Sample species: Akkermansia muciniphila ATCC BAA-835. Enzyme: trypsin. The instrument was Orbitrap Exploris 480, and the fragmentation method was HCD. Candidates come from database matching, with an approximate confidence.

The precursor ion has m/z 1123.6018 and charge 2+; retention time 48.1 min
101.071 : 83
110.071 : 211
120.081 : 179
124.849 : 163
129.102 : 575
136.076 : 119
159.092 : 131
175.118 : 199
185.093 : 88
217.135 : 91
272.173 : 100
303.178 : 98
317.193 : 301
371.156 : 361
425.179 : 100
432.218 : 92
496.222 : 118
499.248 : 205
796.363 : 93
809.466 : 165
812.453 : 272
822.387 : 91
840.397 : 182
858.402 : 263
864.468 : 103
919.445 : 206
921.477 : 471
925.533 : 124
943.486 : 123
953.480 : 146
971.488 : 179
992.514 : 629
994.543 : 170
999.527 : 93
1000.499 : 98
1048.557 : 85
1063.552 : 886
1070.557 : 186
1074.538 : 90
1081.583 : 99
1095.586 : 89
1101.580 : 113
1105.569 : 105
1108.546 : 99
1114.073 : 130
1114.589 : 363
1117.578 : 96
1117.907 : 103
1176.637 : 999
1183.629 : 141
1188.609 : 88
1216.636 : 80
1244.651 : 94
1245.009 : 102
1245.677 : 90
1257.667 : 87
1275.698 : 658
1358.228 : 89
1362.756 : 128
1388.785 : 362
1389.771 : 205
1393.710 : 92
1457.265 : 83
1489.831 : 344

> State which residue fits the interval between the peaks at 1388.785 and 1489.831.
Peak-to-peak difference 101.046; matches threonine (T), residue mass 101.048.

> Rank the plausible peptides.
- [Gln->pyro-Glu]-QFPSADKTLVLAAGGYVIDAAR [almost certain]

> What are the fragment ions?
y1 +R	175.12
y3 +AA	317.19
y4 +D	432.22
y8	864.47
y9 +G	921.48
y10 +A	992.51
y11 +A	1063.55
y12 +L	1176.64
y13 +V	1275.70
y14 +L	1388.79
y15 +T	1489.83
y16++ +K	809.47
y20++	994.54
b8	858.40
b9 +L	971.49
b10 +V	1070.56
b11 +L	1183.63
b4-H2O	425.18
b5-H2O	496.22
b8-H2O	840.40
b9-H2O	953.48
a9	943.49
parent-H2O++	1114.59
PS internal	185.09
PSAD internal	371.16
PSADK internal	499.25
immonium Q	101.07
immonium F	120.08
immonium Y	136.08

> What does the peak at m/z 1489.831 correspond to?
m/z 1489.831: y15, the last 15 residues (TLVLAAGGYVIDAAR), charge 1+.

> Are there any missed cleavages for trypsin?
Yes, 1; the enzyme did not cut after K7.

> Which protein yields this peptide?
LysM domain-containing protein (Amuc_0977, B2UQS4), residues 183 to 204.

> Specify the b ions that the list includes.
b8, b9, b10 and b11.